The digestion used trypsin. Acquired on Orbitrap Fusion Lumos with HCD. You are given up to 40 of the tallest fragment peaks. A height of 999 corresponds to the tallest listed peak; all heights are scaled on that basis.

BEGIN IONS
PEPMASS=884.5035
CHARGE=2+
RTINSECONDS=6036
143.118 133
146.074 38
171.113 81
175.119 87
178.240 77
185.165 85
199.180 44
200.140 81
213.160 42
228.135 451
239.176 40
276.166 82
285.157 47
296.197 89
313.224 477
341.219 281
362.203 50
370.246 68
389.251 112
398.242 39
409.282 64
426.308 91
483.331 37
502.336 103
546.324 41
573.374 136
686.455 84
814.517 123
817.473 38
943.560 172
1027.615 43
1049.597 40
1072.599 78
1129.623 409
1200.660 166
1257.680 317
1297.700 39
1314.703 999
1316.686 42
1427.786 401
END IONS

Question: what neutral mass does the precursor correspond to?
Mass (neutral) 1766.992 Da, computed as (m/z − 1.00728) × 2.

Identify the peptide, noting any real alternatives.
LGGILGGAGEEQLALLTR 0.99

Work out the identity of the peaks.
1314.703 y13, 313.224 a4, 228.135 b3, 1129.623 y10, 1427.786 y14, 1257.680 y12, 341.219 b4, 943.560 y8, 1200.660 y11, 573.374 y5, 143.118 a2, 814.517 y7, 389.251 y3, 502.336 y4, 175.119 y1, 686.455 y6, 276.166 y2, 171.113 b2, 200.140 a3, 1072.599 y9

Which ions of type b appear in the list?
b2, b3 and b4.

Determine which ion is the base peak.
That peak, m/z 1314.703, is y13: the last 13 residues (GGAGEEQLALLTR), charge 1+.

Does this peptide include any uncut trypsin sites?
None present.

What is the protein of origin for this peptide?
Farnesyl diphosphate synthase (Moth_1513, Q2RIB7), residues 194 to 211 (not unique: other genes encoding it, 2).